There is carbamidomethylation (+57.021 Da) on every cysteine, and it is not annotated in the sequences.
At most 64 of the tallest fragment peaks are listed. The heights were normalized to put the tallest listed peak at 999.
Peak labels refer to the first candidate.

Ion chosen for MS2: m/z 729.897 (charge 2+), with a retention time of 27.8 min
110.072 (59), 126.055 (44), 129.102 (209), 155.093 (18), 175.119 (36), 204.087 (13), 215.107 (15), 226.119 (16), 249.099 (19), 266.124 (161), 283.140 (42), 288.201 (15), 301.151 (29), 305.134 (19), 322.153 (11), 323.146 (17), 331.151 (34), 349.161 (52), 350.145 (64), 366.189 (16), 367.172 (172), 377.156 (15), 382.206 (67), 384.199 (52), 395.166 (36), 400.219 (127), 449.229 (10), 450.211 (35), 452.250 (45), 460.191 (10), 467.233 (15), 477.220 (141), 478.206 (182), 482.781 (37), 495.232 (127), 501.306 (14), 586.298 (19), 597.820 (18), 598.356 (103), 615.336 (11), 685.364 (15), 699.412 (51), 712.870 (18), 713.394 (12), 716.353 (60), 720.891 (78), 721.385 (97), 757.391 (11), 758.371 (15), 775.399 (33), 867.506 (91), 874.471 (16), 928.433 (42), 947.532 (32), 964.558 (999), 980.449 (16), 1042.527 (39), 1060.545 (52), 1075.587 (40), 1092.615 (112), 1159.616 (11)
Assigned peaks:
964.558 y9+
478.206 b4-NH3+
367.172 b3+
266.124 internal-HQ
477.220 b4-H2O+
495.232 b4+
1092.615 y10+
721.385 precursor-NH3++
867.506 y8+
720.891 precursor-H2O++
350.145 b3-NH3+
110.072 Imm-H
349.161 b3-H2O+
699.412 y6+
283.140 internal-APN
1075.587 y10-NH3+
482.781 y9++
175.119 y1+
947.532 y9-NH3+
586.298 b11++
226.119 internal-QP
288.201 y2+
467.233 a4+
615.336 y11++
First choice: QTHQPPAPNSLIR (confidence 0.99)
Matched intensity: 67% | Bond coverage: 7 of 12 | Protein's organism: Homo sapiens | Neutral mass: 1457.779 Da

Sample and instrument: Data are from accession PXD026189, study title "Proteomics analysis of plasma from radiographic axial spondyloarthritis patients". Species: Homo sapiens. The sample: material: depleted plasma; treatment: adalimumab; clinical group: axial spondyloarthritis, responder. Enzyme: trypsin. Acquired on Q Exactive HF.